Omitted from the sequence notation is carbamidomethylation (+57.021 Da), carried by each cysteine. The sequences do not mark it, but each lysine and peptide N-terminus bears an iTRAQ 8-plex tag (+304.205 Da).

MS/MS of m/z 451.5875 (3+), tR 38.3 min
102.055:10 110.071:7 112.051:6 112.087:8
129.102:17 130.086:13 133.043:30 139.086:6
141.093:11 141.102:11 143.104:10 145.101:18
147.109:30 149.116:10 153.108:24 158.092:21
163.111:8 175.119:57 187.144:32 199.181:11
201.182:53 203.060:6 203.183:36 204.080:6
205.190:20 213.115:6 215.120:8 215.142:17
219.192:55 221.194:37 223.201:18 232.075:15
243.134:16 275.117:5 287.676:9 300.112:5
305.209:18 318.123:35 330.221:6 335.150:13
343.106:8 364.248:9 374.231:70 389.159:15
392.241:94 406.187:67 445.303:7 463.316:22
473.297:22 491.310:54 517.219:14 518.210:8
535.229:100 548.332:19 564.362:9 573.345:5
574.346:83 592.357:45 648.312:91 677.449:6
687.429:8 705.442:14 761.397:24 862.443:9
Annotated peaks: y1 +R at 175.119, y2 +C at 335.150, y3 +A at 406.187, y4 +E at 535.229, y5 +L at 648.312, y6 +L at 761.397, y7 +T at 862.443, b1 +S at 392.241, b2 +V at 491.310, b3 +T at 592.357, b4 +L at 705.442, y1-NH3 at 158.092, y2-NH3 at 318.123, y3-NH3 at 389.159, y4-H2O at 517.219, b2-H2O at 473.297, b3-H2O at 574.346, b4-H2O at 687.429, a1 at 364.248, a2 at 463.316, a3 at 564.362, a4 at 677.449, internal AC-CO at 204.080, internal AC at 232.075, internal LE at 243.134, imm E at 102.055, imm R-NH3 at 112.087, imm C(cam) at 133.043
Top hit: SVTLLEACR
Assignment confidence: 0.99
Calculated monoisotopic mass: 1351.7436 Da; Error: -2.2 ppm; Intensity explained: 59%; Backbone bonds with an ion: 8 of 8; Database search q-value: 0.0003; Protein: Apolipoprotein F (LOC102189464, A0A452DNE9)

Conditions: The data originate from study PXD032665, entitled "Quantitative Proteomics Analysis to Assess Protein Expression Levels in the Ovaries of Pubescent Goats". Source organism: Capra hircus. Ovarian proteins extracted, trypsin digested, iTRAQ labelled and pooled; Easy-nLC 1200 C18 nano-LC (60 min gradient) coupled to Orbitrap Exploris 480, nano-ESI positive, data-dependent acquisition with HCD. Experimental condition: strain: Anhui white goat; material: ovary; itraq mix: prepubertal and pubertal ovaries. The proteins underwent trypsin digestion.